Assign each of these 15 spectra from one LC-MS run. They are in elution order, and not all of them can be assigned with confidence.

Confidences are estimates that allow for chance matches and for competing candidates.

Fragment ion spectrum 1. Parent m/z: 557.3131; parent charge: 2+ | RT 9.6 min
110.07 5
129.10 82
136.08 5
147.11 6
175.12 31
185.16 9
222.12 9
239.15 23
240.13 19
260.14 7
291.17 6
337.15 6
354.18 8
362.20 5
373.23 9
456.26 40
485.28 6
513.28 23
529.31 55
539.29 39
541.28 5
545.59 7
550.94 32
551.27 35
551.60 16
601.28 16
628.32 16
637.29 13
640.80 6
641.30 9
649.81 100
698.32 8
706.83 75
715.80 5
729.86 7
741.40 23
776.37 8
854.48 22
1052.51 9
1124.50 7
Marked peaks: 175.12 [y1], 541.28 [y5], 628.32 [y6], 741.40 [y7], 854.48 [y8], 260.14 [b2], 373.23 [b3], 362.20 [y7-H2O++], 110.07 [immonium H]
Call: MKIISGTAHR (confidence 0.99)
Share of listed intensity explained: 15% | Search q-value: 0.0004 | Organism: Akkermansia muciniphila | Residues whose order the peaks leave open: M1-K2, G6-H9

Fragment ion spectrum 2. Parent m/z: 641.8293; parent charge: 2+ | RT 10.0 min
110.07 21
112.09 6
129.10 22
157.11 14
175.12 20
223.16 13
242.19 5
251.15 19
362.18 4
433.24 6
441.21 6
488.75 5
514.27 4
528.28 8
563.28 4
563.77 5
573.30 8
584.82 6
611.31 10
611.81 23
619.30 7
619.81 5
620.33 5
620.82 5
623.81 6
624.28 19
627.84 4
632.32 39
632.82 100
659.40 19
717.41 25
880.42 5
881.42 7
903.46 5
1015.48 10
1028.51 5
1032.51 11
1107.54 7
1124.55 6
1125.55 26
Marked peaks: 175.12 [y1], 659.40 [y6], 903.46 [y8], 1032.51 [y9], 573.30 [y10++], 251.15 [b2], 157.11 [y1-H2O], 1015.48 [y9-NH3], 362.18 [b3-H2O], 223.16 [a2], 632.82 [prec-H2O++], 110.07 [immonium H], 112.09 [immonium R-NH3]
Call: HLEEDAGRLSR (confidence 0.99)
Share of listed intensity explained: 48% | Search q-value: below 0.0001 | Organism: Akkermansia muciniphila | Residues whose order the peaks leave open: E4-D5, A6-S10

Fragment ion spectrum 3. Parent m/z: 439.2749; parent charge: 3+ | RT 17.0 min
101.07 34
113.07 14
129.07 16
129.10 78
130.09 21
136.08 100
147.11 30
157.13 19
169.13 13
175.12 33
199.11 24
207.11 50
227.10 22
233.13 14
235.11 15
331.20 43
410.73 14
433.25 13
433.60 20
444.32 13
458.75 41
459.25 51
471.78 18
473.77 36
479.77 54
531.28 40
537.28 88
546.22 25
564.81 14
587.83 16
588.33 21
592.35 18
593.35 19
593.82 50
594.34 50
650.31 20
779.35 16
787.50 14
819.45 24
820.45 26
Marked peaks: 147.11 [y1], 444.32 [y4], 787.50 [y7], 129.10 [y1-H2O], 130.09 [y1-NH3], 207.11 [b4-NH3++], 433.60 [prec-NH3+++], 101.07 [immonium Q]
Call: KGPFVSQKLLAK (confidence 0.90)
Share of listed intensity explained: 21% | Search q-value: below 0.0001 | Organism: Akkermansia muciniphila | Residues whose order the peaks leave open: K1-V5, S6-K8, L9-A11

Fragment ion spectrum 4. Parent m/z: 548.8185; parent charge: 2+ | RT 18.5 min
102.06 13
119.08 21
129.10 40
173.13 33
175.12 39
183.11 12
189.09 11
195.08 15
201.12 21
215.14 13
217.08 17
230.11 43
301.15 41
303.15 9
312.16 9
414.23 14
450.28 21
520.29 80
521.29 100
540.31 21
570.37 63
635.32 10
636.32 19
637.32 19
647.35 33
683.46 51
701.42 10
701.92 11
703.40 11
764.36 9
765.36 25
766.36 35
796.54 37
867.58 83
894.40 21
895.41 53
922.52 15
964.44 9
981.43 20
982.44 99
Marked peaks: 175.12 [y1], 450.28 [y3], 647.35 [b5], 922.52 [b7], 303.15 [b2-NH3], 540.31 [prec-NH3++]
Call: YRLVDFKR (confidence 0.90)
Share of listed intensity explained: 11% | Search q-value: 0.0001 | Organism: Akkermansia muciniphila | Residues whose order the peaks leave open: Y1-D5, F6-K7
Probably mixed in: TQAILPLRGK (2+), giving 230.11 [b2], 301.15 [b3], 414.23 [b4], 570.37 [y5], 683.46 [y6], 796.54 [y7], 867.58 [y8]

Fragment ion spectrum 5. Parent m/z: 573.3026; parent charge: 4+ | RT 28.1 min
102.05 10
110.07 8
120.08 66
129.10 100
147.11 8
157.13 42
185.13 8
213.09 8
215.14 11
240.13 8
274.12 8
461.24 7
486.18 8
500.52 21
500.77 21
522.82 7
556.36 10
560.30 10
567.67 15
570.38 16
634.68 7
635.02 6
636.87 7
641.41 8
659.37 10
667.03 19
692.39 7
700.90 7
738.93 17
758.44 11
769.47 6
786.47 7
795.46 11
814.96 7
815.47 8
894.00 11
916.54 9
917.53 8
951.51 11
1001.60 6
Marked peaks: 570.38 [y5], 641.41 [y6], 769.47 [y7], 916.54 [y8], 522.82 [y9++], 636.87 [y11++], 700.90 [y12++], 814.96 [y14++], 894.00 [y16++], 951.51 [y17++], 634.68 [y17+++], 667.03 [y18+++], 500.52 [y18++++], 692.39 [y12-NH3++], 274.12 [b3-H2O], 486.18 [int. PDSAD], 102.05 [immonium E], 120.08 [immonium F], 500.77 [y18++++ iso1], 815.47 [y14++ iso1]
Call: GSFPDSADLQEVKFQAPVKAR (confidence 0.99)
Share of listed intensity explained: 46% | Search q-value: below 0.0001 | Organism: Akkermansia muciniphila | Residues whose order the peaks leave open: G1-F3, S6-A7, D8-L9, E11-V12, P17-R21

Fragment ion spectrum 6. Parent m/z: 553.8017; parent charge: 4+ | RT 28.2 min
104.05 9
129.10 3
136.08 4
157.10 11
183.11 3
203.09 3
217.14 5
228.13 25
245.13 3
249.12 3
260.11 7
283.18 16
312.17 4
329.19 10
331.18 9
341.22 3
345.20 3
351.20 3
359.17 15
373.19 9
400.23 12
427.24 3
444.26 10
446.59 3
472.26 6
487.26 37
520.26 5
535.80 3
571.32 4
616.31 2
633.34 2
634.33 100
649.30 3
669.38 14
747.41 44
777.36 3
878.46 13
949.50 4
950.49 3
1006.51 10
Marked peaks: 535.80 [y9++], 571.32 [y10++], 669.38 [y12++], 446.59 [y12+++], 129.10 [y1-H2O], 249.12 [a2], 104.05 [immonium M]
Call: EFPGLTVMPVAPGKRENIEK (confidence 0.60); something else (confidence 0.40)
Probably mixed in: VGAMIFSAPGR (2+), giving 157.10 [b2], 228.13 [b3], 329.19 [y3], 359.17 [b4], 400.23 [y4], 472.26 [b5], 487.26 [y5], 634.33 [y6], 747.41 [y7], 878.46 [y8], 949.50 [y9], 1006.51 [y10]

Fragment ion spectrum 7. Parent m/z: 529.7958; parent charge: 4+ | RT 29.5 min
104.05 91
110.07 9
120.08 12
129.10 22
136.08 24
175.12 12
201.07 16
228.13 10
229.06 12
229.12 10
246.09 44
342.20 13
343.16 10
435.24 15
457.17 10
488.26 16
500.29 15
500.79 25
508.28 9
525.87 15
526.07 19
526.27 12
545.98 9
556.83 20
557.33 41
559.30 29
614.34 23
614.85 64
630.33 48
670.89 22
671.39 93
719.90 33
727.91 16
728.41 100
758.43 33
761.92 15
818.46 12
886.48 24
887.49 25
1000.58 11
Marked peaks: 175.12 [y1], 761.92 [y14++], 508.28 [y14+++], 818.46 [y15++], 545.98 [y15+++], 500.29 [b14+++], 110.07 [immonium H], 120.08 [immonium F], 136.08 [immonium Y]
Call: YGFILGLDKHIALGKGEER (confidence 0.60); something else (confidence 0.40)

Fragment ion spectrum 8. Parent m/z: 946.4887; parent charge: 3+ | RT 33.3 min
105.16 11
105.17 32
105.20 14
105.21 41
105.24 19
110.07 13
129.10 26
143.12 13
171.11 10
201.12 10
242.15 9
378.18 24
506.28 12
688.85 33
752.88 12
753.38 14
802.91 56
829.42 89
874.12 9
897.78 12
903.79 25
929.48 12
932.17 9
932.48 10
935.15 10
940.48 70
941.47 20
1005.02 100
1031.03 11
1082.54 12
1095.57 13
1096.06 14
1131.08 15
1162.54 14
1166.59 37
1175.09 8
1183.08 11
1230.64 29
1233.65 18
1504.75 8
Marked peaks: 378.18 [y4], 506.28 [y5], 1233.65 [y12], 1005.02 [y18++], 829.42 [b8], 688.85 [b12++], 802.91 [b14++], 1031.03 [b18++], 1131.08 [b20++], 1166.59 [b21++], 1230.64 [b22++], 129.10 [y1-H2O], 201.12 [y2-NH3], 940.48 [prec-H2O+++]
Call: STKRPGSDLRYDLDITLEEAAKGCAK (confidence 0.90)
Share of listed intensity explained: 58% | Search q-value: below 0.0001 | Organism: Akkermansia muciniphila | Residues whose order the peaks leave open: S1-D8, L9-D12, L13-D14, I15-E18, E19-A20, G23-K26

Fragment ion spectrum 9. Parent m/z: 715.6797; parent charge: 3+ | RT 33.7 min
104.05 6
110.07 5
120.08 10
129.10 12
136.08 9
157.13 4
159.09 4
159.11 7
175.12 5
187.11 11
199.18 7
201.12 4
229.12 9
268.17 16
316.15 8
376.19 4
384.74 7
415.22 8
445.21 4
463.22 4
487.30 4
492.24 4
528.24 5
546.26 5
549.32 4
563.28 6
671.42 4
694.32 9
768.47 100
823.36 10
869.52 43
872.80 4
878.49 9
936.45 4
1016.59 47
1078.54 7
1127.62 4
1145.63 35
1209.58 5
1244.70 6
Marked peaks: 492.24 [y5], 563.28 [y6], 694.32 [y7], 823.36 [y8], 936.45 [y9], 1078.54 [b9], 1209.58 [b10], 129.10 [y1-H2O], 546.26 [y6-NH3], 104.05 [immonium M], 136.08 [immonium Y]
Call: KIQTLSYDEMLEMASNGSK (confidence 0.90)
Share of listed intensity explained: 17% | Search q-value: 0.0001 | Organism: Akkermansia muciniphila | Residues whose order the peaks leave open: K1-E9, S15-K19
Probably mixed in: VSVEFTPALQIAR (2+), giving 175.12 [y1], 187.11 [b2], 415.22 [b4], 487.30 [y4], 671.42 [y6], 768.47 [y7], 869.52 [y8], 1016.59 [y9], 1145.63 [y10], 1244.70 [y11]

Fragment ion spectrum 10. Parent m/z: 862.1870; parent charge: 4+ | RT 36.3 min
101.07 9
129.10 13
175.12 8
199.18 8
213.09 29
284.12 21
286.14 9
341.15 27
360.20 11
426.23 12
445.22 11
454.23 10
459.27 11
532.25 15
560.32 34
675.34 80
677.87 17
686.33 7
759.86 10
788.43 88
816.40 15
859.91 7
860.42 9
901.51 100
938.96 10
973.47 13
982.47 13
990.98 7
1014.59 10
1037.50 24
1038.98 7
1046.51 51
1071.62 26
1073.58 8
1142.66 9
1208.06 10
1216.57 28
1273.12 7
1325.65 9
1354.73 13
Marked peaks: 175.12 [y1], 360.20 [y3], 459.27 [y4], 560.32 [y5], 675.34 [y6], 788.43 [y7], 901.51 [y8], 1014.59 [y9], 1071.62 [y10], 1142.66 [y11], 1354.73 [y13], 677.87 [y13++], 445.22 [b4], 532.25 [b5], 686.33 [b13++], 759.86 [b14++], 816.40 [b15++], 938.96 [b18++], 982.47 [b19++], 1046.51 [b20++], 1216.57 [b24++], 1273.12 [b25++], 973.47 [b19-H2O++], 1037.50 [b20-H2O++], 1208.06 [b24-NH3++], 213.09 [int. PD], 284.12 [int. PDA], 341.15 [int. QPD], 454.23 [int. PDAGI], 101.07 [immonium Q]
Call: MANKSPNGASYIHFISTGSQPDAGILLDTVNAR (confidence 0.99)
Share of listed intensity explained: 89% | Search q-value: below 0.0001 | Organism: Akkermansia muciniphila | Residues whose order the peaks leave open: M1-K4, P6-H13, S16-G18, P21-D22, N31-A32

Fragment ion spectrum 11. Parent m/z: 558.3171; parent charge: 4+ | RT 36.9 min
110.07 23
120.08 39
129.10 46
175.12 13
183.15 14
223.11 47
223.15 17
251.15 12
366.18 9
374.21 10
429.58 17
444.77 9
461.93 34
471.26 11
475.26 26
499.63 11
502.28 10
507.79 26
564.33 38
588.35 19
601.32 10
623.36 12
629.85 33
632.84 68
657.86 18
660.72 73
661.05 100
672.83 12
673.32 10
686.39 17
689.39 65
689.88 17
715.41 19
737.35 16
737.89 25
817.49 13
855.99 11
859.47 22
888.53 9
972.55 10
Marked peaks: 175.12 [y1], 507.79 [y8++], 564.33 [y9++], 629.85 [y10++], 686.39 [y11++], 855.99 [y14++], 660.72 [y16+++], 859.47 [b7], 972.55 [b8], 502.28 [b4-H2O], 223.11 [a2], 661.05 [y16+++ iso1]
Call: SYIRPLELMLSLERKPER (confidence 0.90)
Share of listed intensity explained: 40% | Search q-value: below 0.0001 | Organism: Akkermansia muciniphila | Residues whose order the peaks leave open: S1-Y2, I3-R4, P5-E7, S11-E17
Probably mixed in: HIDDKGFIKFLPLGGFDAKTLTAQR (5+), giving 251.15 [b2], 366.18 [b3], 374.21 [y3], 475.26 [y4], 588.35 [y5], 817.49 [y7], 888.53 [y8]

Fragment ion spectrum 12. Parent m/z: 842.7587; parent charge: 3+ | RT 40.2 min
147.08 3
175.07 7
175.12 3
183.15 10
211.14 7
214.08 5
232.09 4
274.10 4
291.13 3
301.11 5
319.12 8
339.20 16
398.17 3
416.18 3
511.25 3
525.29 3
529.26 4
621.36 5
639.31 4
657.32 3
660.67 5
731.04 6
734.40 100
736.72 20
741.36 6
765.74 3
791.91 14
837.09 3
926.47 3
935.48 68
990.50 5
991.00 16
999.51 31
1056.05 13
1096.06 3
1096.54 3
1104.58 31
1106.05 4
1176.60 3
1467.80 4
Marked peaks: 175.12 [y1], 621.36 [y11++], 1467.80 [y13], 734.40 [y13++], 791.91 [y14++], 935.48 [y16++], 999.51 [y17++], 1056.05 [y18++], 1104.58 [y19++], 1176.60 [y21++], 175.07 [b2], 232.09 [b3], 319.12 [b4], 416.18 [b5], 529.26 [b6], 657.32 [b7], 926.47 [y16-H2O++], 990.50 [y17-H2O++], 991.00 [y17-NH3++], 1096.06 [y19-NH3++], 214.08 [b3-H2O], 301.11 [b4-H2O], 398.17 [b5-H2O], 511.25 [b6-H2O], 639.31 [b7-H2O], 147.08 [a2], 291.13 [a4], 837.09 [prec-NH3+++], 183.15 [int. PL-CO], 211.14 [int. PL], 339.20 [int. PLQ], 525.29 [int. PLQW], 741.36 [int. PLQWTD]
Call: SSGSPLQWTDPELAGLIQEEGRR (confidence 0.90)
Share of listed intensity explained: 90% | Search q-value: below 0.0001 | Organism: Akkermansia muciniphila | Residues whose order the peaks leave open: W8-T9, P11-E12, L13-R22

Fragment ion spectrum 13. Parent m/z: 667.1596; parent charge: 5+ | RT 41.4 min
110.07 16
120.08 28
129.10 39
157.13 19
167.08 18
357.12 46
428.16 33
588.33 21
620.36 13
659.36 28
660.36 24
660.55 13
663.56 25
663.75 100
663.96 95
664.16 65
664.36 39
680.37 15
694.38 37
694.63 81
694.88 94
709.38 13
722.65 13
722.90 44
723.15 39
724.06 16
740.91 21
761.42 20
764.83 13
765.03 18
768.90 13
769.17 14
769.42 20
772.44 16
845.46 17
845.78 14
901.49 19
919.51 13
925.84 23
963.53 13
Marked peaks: 588.33 [y4], 659.36 [y5], 772.44 [y6], 901.49 [y7], 620.36 [y10++], 761.42 [y19+++], 357.12 [b3-NH3], 428.16 [b4-NH3], 663.56 [prec-H2O^5], 663.75 [prec-NH3^5], 110.07 [immonium H], 663.96 [prec-NH3^5 iso1], 664.16 [prec-NH3^5 iso2], 664.36 [prec-NH3^5 iso3]
Call: QMNALGALNHLMTNRQEGIPLKELAHYLR (confidence 0.60); something else (confidence 0.40)

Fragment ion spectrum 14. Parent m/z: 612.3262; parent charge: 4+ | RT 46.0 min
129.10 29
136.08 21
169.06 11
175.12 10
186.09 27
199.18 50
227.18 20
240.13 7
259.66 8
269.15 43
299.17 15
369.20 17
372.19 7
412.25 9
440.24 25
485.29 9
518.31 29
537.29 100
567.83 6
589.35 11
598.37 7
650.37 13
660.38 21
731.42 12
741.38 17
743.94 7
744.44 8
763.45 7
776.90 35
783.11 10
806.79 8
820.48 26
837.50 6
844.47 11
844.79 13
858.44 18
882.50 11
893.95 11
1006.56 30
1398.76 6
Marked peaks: 175.12 [y1], 518.31 [y4], 259.66 [y4++], 589.35 [y5], 660.38 [y6], 731.42 [y7], 372.19 [b4], 741.38 [b14++], 776.90 [b15++], 858.44 [b16++], 893.95 [b17++], 240.13 [b3-NH3], 136.08 [immonium Y]
Call: KGADPESVGRLLEEAYAAAPFVR (confidence 0.90)
Share of listed intensity explained: 28% | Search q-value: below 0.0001 | Organism: Akkermansia muciniphila | Residues whose order the peaks leave open: K1-D4, P5-E14, P20-V22
Probably mixed in: ILGQLNAGDLFRGLTPAALKWGILPAGHR (5+), giving 227.18 [b2], 369.20 [y3], 412.25 [b4], 440.24 [y4], 537.29 [y5], 650.37 [y6], 820.48 [y8], 1006.56 [y9]

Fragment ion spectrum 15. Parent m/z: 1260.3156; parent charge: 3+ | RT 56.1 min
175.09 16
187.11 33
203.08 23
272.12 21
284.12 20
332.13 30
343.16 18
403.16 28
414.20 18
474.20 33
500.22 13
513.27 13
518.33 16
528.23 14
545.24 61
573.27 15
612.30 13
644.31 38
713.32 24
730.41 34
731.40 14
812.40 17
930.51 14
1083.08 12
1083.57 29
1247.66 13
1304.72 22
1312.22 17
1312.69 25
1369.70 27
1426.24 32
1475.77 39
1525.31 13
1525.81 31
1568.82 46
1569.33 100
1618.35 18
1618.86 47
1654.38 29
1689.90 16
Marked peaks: 518.33 [y4], 730.41 [y6], 1304.72 [y12], 1083.08 [y19++], 203.08 [b2], 332.13 [b3], 403.16 [b4], 474.20 [b5], 545.24 [b6], 644.31 [b7], 187.11 [y3-NH3++], 713.32 [b8-H2O], 812.40 [b9-H2O], 175.09 [a2], 272.12 [int. AEA], 343.16 [int. AEAA], 1083.57 [y19++ iso1]
Call: MAEAAAVSVVLDESLQPFMEKIDGVFASLPDKDKK (confidence 0.90)
Share of listed intensity explained: 44% | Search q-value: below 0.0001 | Organism: Akkermansia muciniphila | Residues whose order the peaks leave open: M1-A2, S8-Q16, P17-D23, G24-L29, P30-D31, K32-K35

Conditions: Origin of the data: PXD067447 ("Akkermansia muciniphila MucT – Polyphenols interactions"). This one is from Akkermansia muciniphila ATCC BAA-835. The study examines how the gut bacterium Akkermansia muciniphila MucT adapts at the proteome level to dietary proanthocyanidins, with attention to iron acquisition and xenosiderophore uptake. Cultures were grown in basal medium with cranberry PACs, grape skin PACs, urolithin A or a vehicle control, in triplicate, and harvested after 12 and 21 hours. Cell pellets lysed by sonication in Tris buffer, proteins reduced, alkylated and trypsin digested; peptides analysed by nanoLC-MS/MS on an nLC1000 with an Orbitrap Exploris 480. Sample details: strain: MucT (ATCC BAA-835); material: cells; medium: basal medium; treatment: vehicle control; time: 21 h. Cleavage enzyme: trypsin. Recorded with HCD fragmentation (instrument: Orbitrap Exploris 480).